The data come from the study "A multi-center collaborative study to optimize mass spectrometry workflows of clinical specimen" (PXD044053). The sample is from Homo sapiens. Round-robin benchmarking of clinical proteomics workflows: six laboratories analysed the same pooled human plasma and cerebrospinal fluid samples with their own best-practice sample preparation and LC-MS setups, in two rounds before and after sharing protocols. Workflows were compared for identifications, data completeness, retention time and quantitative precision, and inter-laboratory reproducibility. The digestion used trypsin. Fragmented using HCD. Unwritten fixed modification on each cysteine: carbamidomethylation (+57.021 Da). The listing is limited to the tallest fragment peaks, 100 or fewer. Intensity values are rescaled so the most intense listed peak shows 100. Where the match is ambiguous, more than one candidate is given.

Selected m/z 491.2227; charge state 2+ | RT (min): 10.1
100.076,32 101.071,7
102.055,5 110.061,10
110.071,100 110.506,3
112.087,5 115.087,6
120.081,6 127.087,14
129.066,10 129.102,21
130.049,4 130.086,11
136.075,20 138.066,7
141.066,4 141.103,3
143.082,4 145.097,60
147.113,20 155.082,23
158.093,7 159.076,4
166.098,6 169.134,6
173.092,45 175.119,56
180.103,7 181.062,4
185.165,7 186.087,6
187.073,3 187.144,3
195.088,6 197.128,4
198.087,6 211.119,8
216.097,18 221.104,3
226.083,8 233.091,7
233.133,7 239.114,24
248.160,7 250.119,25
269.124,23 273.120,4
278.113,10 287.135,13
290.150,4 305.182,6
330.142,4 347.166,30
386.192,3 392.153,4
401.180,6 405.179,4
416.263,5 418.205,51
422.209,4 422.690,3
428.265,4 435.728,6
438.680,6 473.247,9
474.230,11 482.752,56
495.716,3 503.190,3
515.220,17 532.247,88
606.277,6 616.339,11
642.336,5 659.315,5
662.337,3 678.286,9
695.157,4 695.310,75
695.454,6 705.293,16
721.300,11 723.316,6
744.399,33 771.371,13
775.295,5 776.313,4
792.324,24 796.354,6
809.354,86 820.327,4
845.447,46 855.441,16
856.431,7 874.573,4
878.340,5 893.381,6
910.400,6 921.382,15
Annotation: y1 = 175.119; y2 = 290.150; y3 = 347.166; y4 = 418.205; y5 = 532.247; y6 = 695.310; y7 = 809.354; y7²⁺ = 405.179; y8 = 910.400; b2 = 173.092; b3 = 287.135; y1-NH3 = 158.093; y2-NH3 = 273.120; y3-NH3 = 330.142; y4-NH3 = 401.180; y5-NH3 = 515.220; y6-NH3 = 678.286; y7-NH3 = 792.324; y8-NH3 = 893.381; b2-H2O = 155.082; b3-H2O = 269.124; a2 = 145.097; internal-AG-CO = 101.071; internal-AG = 129.066; internal-NA = 186.087; internal-TN-H2O = 198.087; internal-TN = 216.097; internal-NY-CO = 250.119; internal-NY = 278.113; internal-NYN = 392.153; imm R-NH3 = 112.087; imm Y = 136.075
Call: ATNYNAGDR (almost certain, 99%)
Modified residues: none | Elemental formula: C39H60N14O16 | Calculated monoisotopic mass: 980.4312 Da | Error: -0.3 ppm | Explained intensity: 52% | Bond coverage: 8 of 8 | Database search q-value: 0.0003 | Protein: Lysozyme C (LYZ, P61626) | Protein positions: 60-68 | Species: Homo sapiens | Measured neutral mass: 980.431 Da